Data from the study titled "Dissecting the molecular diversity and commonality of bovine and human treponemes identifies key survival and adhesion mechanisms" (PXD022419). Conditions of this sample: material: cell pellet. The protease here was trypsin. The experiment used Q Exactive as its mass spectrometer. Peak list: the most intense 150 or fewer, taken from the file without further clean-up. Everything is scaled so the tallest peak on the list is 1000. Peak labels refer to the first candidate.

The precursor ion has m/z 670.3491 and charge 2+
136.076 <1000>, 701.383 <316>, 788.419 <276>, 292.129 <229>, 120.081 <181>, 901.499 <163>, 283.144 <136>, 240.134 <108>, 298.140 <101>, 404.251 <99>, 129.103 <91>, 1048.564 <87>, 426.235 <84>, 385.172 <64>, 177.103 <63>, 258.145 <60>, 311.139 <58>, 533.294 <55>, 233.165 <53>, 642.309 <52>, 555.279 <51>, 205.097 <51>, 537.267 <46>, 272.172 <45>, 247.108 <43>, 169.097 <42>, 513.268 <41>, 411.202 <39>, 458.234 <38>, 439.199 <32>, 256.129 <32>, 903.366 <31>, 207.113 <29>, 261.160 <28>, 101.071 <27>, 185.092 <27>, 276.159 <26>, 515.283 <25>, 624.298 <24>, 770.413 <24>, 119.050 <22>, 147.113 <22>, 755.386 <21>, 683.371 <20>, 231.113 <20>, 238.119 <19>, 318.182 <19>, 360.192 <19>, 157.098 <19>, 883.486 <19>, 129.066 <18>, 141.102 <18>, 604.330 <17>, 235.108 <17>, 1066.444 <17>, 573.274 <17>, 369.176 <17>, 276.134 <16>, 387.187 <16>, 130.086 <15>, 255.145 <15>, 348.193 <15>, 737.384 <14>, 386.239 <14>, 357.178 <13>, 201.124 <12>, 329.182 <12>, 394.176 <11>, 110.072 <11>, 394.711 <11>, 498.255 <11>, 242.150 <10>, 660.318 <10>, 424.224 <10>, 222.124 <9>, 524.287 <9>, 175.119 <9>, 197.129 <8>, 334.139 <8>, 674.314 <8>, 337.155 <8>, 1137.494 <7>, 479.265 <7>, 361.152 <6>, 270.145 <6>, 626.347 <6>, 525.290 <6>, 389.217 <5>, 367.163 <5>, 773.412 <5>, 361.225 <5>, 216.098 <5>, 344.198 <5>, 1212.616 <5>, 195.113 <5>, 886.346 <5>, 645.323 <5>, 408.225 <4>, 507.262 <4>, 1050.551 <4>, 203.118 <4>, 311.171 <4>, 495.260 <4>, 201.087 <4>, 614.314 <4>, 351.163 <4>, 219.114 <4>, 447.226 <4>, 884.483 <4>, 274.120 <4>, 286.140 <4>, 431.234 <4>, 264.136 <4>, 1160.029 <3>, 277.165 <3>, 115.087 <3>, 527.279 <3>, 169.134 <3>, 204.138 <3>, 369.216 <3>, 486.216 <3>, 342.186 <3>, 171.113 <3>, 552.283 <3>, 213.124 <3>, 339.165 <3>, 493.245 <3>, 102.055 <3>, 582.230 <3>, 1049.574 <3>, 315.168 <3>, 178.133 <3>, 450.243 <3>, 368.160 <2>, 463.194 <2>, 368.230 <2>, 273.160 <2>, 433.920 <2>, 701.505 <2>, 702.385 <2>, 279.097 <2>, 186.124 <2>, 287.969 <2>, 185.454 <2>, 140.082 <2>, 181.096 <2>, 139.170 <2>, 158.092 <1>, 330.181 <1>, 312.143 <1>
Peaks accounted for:
  136.076 imm(Y)
  701.383 y6
  788.419 y7
  292.129 b3
  120.081 imm(F)
  901.499 y8
  283.144 YF-CO internal
  298.140 PAE internal
  404.251 y3
  129.103 y1-H2O
  1048.564 y9
  426.235 PAEK internal
  385.172 SPAE internal
  258.145 y2-H2O
  311.139 YF internal
  533.294 y4
  233.165 FL-CO internal
  555.279 PAEKE internal
  169.097 PA internal
  411.202 a4
  439.199 b4
  256.129 SPA internal
  207.113 AY-CO internal
  261.160 FL internal
  101.071 a2
  185.092 SP internal
  276.159 y2
  515.283 y4-H2O
  770.413 y7-H2O
  147.113 y1
  683.371 y6-H2O
  238.119 SPA-H2O internal
  157.098 SP-CO internal
  883.486 y8-H2O
  129.066 b2
  141.102 PA-CO internal
  604.330 y5
  235.108 AY internal
  369.176 EKE-H2O internal
  387.187 EKE internal
  130.086 y1-NH3
  348.193 FLS internal
  386.239 y3-H2O
  201.124 LS internal
  329.182 AEK internal
  394.711 y7^2+
  424.224 YFL internal
  524.287 a5
  525.290 a5 isotope
  311.171 AEK-H2O internal
  495.260 AYFL internal
  201.087 AE internal
  884.483 y8-H2O isotope
  274.120 b3-H2O
  264.136 a3
  277.165 y2 isotope
  369.216 LSPA internal
  342.186 y6-H2O^2+
  552.283 b5
  102.055 imm(E)
  1049.574 y9 isotope
  702.385 y6 isotope
  330.181 FLS-H2O internal
  312.143 YF internal isotope
Peptide matches:
1. GAYFLSPAEKEK - 99%
Modified residues: none | Monoisotopic mass: 1338.6820 Da | Intensity explained: 79% | Bond coverage: 10 of 11 | Protein: Aldehyde-alcohol dehydrogenase (adhE, A0A0B7H3C5) | Position in protein: 270-281
Looks chimeric with: GFAYDNTDGEPR (2+, m/z 671.29): y1 175.119, b2 205.097, y2 272.172, b3 276.134, y4 458.234, y6 674.314, y9 1066.444